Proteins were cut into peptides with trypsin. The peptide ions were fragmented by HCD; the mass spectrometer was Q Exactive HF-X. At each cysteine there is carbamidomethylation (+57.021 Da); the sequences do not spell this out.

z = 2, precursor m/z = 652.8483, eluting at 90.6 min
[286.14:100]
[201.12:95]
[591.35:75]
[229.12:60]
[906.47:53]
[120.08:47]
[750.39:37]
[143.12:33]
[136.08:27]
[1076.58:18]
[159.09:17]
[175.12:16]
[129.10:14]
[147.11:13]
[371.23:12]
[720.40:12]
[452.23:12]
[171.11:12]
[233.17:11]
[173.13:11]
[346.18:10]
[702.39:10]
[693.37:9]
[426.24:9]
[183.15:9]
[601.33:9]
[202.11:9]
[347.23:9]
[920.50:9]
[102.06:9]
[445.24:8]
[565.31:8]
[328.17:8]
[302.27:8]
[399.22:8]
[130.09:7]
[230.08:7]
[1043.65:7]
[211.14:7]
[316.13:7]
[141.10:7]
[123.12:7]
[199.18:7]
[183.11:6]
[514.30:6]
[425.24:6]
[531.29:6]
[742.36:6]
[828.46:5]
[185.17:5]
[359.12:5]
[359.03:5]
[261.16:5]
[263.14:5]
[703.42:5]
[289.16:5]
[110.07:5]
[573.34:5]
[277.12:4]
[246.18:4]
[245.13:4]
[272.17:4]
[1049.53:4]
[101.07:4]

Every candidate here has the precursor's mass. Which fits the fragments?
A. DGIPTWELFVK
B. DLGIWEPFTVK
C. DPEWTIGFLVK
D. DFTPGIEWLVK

The answer is B. b and y ions matched in the spectrum: 3 for A, 10 for B, 2 for C and 2 for D.

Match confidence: 99%
Annotated peaks: 147.11 = y(1) +K, 246.18 = y(2) +V, 347.23 = y(3) +T, 591.35 = y(5) +PF, 720.40 = y(6) +E, 906.47 = y(7) +W, 1076.58 = y(9) +GI, 229.12 = b(2) +DL, 286.14 = b(3) +G, 399.22 = b(4) +I, 129.10 = y(1)-H2O, 130.09 = y(1)-NH3, 573.34 = y(5)-H2O, 702.39 = y(6)-H2O, 201.12 = a(2), 371.23 = a(4), 143.12 = int. LG-CO, 171.11 = int. LG, 245.13 = int. PF, 328.17 = int. PFT-H2O, 346.18 = int. PFT, 102.06 = immonium E, 120.08 = immonium F, 159.09 = immonium W
Further peaks fit a co-eluting peptide: DNEAEGFFEGLGGAIYNR (3+, m/z 653.63): 175.12 = y(1), 230.08 = b(2), 289.16 = y(2), 359.12 = b(3), 452.23 = y(3), 693.37 = y(6), 750.39 = y(7), 920.50 = y(9), 1049.53 = y(10)